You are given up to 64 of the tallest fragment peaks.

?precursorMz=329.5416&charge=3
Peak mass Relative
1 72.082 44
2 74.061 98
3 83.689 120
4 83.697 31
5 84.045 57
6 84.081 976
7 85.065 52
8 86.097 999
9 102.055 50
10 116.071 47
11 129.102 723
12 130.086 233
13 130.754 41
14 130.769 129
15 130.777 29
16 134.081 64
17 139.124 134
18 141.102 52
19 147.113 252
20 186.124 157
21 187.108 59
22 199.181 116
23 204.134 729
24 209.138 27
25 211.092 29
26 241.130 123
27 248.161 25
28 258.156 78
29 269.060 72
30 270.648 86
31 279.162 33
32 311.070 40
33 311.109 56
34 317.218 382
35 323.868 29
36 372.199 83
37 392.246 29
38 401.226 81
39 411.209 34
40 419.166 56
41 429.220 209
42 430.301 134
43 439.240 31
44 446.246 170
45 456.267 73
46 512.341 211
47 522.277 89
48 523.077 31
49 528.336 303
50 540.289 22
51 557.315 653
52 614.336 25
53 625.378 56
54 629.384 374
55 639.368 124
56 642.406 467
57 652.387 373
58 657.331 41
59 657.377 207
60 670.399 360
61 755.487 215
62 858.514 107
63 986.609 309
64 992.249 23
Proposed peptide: TRNGKIIGK [near certain, 99%]
Modified residues: none; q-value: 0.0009; Protein: SPRY domain-containing protein 3 (SPRYD3, Q8NCJ5); Location: 402-410; Protein's organism: Homo sapiens; Measured neutral mass: 985.603 Da; Order not fixed by the main ion series: T1-R2
Interpreted peaks:
147.113  y1
74.061  y1^2
204.134  y2
317.218  y3
430.301  y4
258.156  b2
372.199  b3
429.220  b4
557.315  b5
279.162  b5^2
670.399  b6
392.246  b7^2
129.102  y1-18
130.086  y1-17
186.124  y2-18
187.108  y2-17
241.130  b2-17
411.209  b4-18
540.289  b5-17
270.648  b5-17^2
652.387  b6-18
401.226  a4
642.406  a6
323.868  precursor-17^3
986.609  precursor
456.267  int. RNGK
84.081  immonium K-17
86.097  immonium L/I

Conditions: This one is from Homo sapiens. Sample details: material: ovarian tumor tissue; clinical group: high-grade serous ovarian carcinoma; extract: MHC class I immunoprecipitated peptides (W6/32). Enzyme field: none; sample not digested. Tandem mass spectra were obtained on Q Exactive HF.